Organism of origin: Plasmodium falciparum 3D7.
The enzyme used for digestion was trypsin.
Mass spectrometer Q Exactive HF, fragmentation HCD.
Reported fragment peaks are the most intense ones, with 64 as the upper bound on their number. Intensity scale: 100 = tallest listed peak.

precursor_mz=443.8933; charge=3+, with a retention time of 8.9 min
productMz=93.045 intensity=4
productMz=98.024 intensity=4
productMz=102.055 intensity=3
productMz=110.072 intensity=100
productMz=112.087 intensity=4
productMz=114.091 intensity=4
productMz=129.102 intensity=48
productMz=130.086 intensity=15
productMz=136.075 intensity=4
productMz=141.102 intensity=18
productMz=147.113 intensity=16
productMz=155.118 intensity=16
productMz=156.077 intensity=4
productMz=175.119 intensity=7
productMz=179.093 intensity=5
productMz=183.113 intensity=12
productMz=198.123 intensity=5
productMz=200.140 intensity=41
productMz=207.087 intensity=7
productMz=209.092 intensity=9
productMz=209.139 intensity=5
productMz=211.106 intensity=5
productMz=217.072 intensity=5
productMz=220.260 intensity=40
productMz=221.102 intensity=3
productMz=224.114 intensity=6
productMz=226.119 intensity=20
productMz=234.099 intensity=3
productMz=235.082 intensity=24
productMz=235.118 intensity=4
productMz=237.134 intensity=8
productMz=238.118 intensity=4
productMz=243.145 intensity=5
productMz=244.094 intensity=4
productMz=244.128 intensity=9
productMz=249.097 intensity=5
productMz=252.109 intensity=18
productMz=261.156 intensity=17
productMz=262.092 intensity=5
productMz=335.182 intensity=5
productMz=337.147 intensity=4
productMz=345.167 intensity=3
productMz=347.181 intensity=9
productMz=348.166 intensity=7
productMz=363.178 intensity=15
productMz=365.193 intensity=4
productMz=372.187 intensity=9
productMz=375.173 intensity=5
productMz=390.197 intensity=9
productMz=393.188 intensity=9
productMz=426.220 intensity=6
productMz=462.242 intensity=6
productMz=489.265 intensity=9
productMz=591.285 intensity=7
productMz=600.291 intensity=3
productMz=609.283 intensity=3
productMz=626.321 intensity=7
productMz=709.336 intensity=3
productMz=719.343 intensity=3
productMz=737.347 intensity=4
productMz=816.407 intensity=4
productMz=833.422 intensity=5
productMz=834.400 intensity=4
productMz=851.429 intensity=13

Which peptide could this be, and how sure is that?
* NINHPQHVENK - almost certain

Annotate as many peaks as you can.
immonium H at 110.072, y_1-H2O at 129.102, a_2 at 200.140, y_2 at 261.156, y_1 at 147.113, internal HPQ at 363.178, y_1-NH3 at 130.086, y_7 at 851.429, y_4 at 489.265, y_2-NH3 at 244.128, y_3 at 390.197, y_3-H2O at 372.187, internal PQHVE at 591.285, y_5 at 626.321, internal INHP at 462.242, y_7^2 at 426.220, y_2-H2O at 243.145, y_7-H2O at 833.422, b_2-NH3 at 211.106, y_7-NH3 at 834.400, y_6-NH3 at 737.347, internal INH at 365.193, immonium E at 102.055

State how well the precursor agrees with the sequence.
Compared with the calculated m/z (443.8935), the error amounts to -0.4 ppm.

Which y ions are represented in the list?
y1, y2, y3, y4, y5 and y7.

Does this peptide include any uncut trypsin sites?
No missed sites.

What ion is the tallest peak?
The ion immonium H gives the peak at m/z 110.072; it corresponds to the immonium ion of histidine.